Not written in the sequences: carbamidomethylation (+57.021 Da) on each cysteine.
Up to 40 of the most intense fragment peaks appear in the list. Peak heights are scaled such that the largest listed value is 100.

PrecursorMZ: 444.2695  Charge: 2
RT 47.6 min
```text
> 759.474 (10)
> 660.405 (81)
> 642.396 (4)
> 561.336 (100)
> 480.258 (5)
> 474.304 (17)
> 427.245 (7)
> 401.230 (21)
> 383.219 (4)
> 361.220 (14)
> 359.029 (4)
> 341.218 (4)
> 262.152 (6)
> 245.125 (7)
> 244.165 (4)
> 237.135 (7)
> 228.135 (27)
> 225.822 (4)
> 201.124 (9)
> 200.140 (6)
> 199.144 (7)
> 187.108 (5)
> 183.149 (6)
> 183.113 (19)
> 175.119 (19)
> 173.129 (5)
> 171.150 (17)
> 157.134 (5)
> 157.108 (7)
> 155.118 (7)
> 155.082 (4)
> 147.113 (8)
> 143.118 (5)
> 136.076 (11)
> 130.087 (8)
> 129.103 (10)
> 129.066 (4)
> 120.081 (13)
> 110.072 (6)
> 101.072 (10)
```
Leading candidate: GAVVSLVSR
Confidence: confident
PTMs: none | Molecular formula: C38H70N12O12 | Monoisotopic mass: 886.5236 Da | Precursor error: +0.9 ppm | Matched intensity: 73% | Order not shown by the fragments: G1-A2
Matched peaks: y(1) (175.119), y(2) (262.152), y(3) (361.220), y(4) (474.304), y(5) (561.336), y(6) (660.405), y(7) (759.474), b(2) (129.066), b(3) (228.135), y(1)-H2O (157.108), y(2)-NH3 (245.125), y(6)-H2O (642.396), a(2) (101.072), a(3) (200.140), internal-VV-CO (171.150), internal-SL-CO (173.129), internal-SL-H2O (183.113), internal-VS (187.108), internal-VV (199.144), internal-SL (201.124)

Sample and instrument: Experimental condition: organism: Arabidopsis thaliana; strain: Col-0; material: purified chloroplasts from rosette leaves; time: about 9 weeks after sowing; medium: potting mix, short day (10 h light); extract: PreOmics iST lysis, S-trap tryptic digest. The protease here was trypsin. Mass spectrometer: Q Exactive HF. Fragmentation method: HCD.